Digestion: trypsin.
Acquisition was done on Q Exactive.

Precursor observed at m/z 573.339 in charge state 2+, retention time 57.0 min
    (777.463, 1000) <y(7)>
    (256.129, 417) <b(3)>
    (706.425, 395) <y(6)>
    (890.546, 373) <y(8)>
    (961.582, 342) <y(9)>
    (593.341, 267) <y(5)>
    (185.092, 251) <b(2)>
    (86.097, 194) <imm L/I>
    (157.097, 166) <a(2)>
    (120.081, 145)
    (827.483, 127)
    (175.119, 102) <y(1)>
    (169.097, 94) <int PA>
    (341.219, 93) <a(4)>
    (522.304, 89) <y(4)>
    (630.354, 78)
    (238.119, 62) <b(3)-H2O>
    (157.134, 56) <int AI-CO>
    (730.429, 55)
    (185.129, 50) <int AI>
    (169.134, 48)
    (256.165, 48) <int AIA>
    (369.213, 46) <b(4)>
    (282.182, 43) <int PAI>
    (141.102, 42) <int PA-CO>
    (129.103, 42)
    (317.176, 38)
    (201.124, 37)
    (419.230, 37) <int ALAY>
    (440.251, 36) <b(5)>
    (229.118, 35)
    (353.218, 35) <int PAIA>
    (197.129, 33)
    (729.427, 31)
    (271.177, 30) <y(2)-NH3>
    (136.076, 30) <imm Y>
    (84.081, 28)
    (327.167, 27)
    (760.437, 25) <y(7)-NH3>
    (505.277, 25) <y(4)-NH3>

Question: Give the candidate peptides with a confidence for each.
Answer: SPAIALAYALR
Confidence in the match: 99%

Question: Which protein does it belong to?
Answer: DegT/DnrJ/EryC1/StrS aminotransferase family protein (TPHV1_10277, A0A0B7GPW2, Treponema phagedenis), residues 54 to 64 (not unique: other genes encoding it, 1).

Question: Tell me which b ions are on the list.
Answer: b2, b3, b4 and b5.

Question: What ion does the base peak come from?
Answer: Peak at m/z 777.463, assigned y(7): the last 7 residues (ALAYALR), charge 1+.